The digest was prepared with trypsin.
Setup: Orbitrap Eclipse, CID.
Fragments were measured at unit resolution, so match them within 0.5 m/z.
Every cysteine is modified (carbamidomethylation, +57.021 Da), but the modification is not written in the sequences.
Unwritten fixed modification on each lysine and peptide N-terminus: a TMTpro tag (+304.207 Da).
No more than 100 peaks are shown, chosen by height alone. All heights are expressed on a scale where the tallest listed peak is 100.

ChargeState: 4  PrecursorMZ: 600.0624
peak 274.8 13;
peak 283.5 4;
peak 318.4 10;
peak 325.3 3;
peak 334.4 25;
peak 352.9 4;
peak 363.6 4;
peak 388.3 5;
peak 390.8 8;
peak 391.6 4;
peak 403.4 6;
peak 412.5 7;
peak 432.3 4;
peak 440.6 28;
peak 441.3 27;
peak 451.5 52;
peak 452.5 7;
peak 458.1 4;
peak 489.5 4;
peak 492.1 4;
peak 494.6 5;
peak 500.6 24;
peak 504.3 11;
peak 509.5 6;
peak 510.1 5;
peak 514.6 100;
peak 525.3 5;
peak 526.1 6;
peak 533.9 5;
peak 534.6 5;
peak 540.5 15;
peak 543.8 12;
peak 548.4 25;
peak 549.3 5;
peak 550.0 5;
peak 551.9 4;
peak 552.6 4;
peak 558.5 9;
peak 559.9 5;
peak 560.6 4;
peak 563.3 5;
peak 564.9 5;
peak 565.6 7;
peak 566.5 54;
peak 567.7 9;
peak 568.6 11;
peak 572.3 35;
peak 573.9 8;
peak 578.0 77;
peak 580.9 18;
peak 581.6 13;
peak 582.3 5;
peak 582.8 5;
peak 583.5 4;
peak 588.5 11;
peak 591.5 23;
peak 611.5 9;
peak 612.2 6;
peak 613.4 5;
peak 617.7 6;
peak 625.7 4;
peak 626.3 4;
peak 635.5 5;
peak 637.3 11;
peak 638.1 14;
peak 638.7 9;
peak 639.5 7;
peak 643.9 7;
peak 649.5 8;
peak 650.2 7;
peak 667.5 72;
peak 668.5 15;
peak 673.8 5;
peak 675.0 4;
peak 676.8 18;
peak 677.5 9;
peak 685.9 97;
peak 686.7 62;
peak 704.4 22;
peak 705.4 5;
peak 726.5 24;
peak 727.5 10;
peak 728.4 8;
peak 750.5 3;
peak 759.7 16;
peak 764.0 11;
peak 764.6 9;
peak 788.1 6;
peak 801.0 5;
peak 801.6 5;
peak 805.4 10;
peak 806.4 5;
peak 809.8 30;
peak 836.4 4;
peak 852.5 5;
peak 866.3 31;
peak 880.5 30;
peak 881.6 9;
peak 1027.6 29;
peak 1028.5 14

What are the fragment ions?
y1 +K (451.5); y2 +D (566.5); y3 +T (667.5); y3++ (334.4); y7++ (580.9); y8++ +I (637.3); y9++ +P (685.9); y10++ +F (759.7); y11++ +G (788.1); b3 +FCN (726.5); b5 +PG (880.5); b6 +F (1027.6); b11++ (809.8); b12++ +I (866.3); y2-H2O (548.4); y3-H2O (649.5); b4-H2O (805.4); y2-H2O isotope (549.3); y3 isotope (668.5); b3 isotope (727.5); b4-H2O isotope (806.4); b5 isotope (881.6); b6 isotope (1028.5)

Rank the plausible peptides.
  FCNPGFPIGCYITDK (confidence 0.99)

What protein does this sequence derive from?
Transmembrane 9 superfamily member 2 (Tm9sf2, P58021), residues 172 to 186.